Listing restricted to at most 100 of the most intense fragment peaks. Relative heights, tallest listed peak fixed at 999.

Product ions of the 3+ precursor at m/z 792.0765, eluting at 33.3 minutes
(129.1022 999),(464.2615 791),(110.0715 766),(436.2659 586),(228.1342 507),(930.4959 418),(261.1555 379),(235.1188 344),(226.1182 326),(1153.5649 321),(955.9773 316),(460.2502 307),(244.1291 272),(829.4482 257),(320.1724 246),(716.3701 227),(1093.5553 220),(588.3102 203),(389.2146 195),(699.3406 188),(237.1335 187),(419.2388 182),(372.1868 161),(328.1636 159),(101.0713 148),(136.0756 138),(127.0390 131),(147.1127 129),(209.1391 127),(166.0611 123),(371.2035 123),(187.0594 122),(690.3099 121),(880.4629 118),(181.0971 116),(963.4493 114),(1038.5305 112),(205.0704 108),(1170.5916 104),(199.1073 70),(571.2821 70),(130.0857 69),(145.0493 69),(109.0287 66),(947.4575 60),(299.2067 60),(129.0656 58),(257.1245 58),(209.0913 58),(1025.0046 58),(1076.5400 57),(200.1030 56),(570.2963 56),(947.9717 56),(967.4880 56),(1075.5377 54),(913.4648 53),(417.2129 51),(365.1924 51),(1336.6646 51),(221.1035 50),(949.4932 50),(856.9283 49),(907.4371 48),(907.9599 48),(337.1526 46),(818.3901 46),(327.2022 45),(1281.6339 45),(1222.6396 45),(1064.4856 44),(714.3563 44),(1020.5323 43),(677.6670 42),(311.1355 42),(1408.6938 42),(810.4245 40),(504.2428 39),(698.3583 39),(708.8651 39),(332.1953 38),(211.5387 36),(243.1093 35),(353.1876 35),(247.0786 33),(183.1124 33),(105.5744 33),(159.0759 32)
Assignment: AGVVHPTFASADKYTLQQAQNK 99%
PTMs: none
Monoisotopic mass: 2373.2077 Da
Mass error: -0.0 ppm
Matched intensity: 78%
Cleavages seen: 18 of 21
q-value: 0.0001
From protein: Class I hydrophobin B (rodB, E9QT94)
Neutral mass: 2373.208 Da
Cleavage: one end was not made by the enzyme
Peak identities: 147.11 = y1 | 261.16 = y2 | 389.21 = y3 | 460.25 = y4 | 588.31 = y5 | 716.37 = y6 | 829.45 = y7 | 930.50 = y8 | 1093.56 = y9 | 1336.66 = y11 | 856.93 = y15++ | 955.98 = y17++ | 129.07 = b2 | 228.13 = b3 | 327.20 = b4 | 464.26 = b5 | 880.46 = b9 | 967.49 = b10 | 1038.53 = b11 | 1153.56 = b12 | 1281.63 = b13 | 129.10 = y1-H2O | 130.09 = y1-NH3 | 244.13 = y2-NH3 | 371.20 = y3-H2O | 372.19 = y3-NH3 | 571.28 = y5-NH3 | 699.34 = y6-NH3 | 913.46 = y8-NH3 | 1075.54 = y9-H2O | 1076.54 = y9-NH3 | 947.46 = y17-NH3++ | 949.49 = b10-H2O | 1020.53 = b11-H2O | 714.36 = b14-NH3++ | 101.07 = a2 | 299.21 = a4 | 436.27 = a5 | 159.08 = internal AS | 181.10 = internal PT-H2O | 199.11 = internal PT | 200.10 = internal QA | 209.14 = internal VH-CO | 235.12 = internal HP | 237.13 = internal VH | 243.11 = internal QN | 257.12 = internal QQ | 328.16 = internal QQA | 417.21 = internal PTFA | 504.24 = internal PTFAS | 110.07 = immonium H | 136.08 = immonium Y

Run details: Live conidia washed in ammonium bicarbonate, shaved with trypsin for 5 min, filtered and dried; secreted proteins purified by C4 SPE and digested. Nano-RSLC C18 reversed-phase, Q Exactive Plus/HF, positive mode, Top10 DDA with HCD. Digest: trypsin.